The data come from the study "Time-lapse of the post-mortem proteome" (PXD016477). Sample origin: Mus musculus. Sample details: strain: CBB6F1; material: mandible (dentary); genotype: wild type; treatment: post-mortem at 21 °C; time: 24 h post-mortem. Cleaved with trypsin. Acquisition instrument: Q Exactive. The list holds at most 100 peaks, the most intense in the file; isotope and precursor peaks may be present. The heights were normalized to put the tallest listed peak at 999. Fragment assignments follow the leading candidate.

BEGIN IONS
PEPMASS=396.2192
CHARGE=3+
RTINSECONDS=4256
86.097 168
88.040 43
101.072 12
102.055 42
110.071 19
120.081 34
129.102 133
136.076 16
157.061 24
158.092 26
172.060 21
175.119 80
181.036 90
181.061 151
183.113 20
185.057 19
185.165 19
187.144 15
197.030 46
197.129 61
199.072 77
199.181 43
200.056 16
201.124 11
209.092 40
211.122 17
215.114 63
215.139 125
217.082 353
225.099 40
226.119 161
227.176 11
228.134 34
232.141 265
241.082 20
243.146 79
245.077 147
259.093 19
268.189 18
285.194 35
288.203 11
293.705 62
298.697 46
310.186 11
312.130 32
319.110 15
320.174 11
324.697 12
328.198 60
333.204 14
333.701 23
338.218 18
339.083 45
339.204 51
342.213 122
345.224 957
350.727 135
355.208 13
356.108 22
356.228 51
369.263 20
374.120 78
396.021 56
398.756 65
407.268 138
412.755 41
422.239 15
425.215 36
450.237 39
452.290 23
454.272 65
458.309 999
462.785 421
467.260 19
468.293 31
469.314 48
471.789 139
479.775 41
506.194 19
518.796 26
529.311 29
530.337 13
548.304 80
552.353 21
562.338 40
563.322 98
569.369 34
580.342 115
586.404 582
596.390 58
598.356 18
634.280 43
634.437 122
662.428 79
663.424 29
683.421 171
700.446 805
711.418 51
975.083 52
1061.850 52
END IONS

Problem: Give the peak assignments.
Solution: 86.097 -> imm L/I, 88.040 -> a1, 102.055 -> imm E, 158.092 -> y1-17, 175.119 -> y1, 199.181 -> LL-28 internal, 215.114 -> y2-17, 217.082 -> a2, 227.176 -> LL internal, 228.134 -> LN internal, 232.141 -> y2, 241.082 -> EE-18 internal, 243.146 -> NK internal, 245.077 -> b2, 259.093 -> EE internal, 285.194 -> y5-17^2, 293.705 -> y5^2, 328.198 -> y3-17, 342.213 -> y6-17^2, 345.224 -> y3, 350.727 -> y6^2, 356.108 -> b3-18, 356.228 -> LNK internal, 374.120 -> b3, 398.756 -> y7-17^2, 407.268 -> y7^2, 458.309 -> y4, 462.785 -> y8-18^2, 469.314 -> LNKL internal, 471.789 -> y8^2, 586.404 -> y5, 683.421 -> y6-17, 700.446 -> y6

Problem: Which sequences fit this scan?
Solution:
1. DEELNKLLGR, 0.99

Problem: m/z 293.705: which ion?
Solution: The peak at m/z 293.705 belongs to y5^2, i.e. the last 5 residues (KLLGR), charge 2+.

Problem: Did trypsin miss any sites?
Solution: Number missed: 1, directly after K6.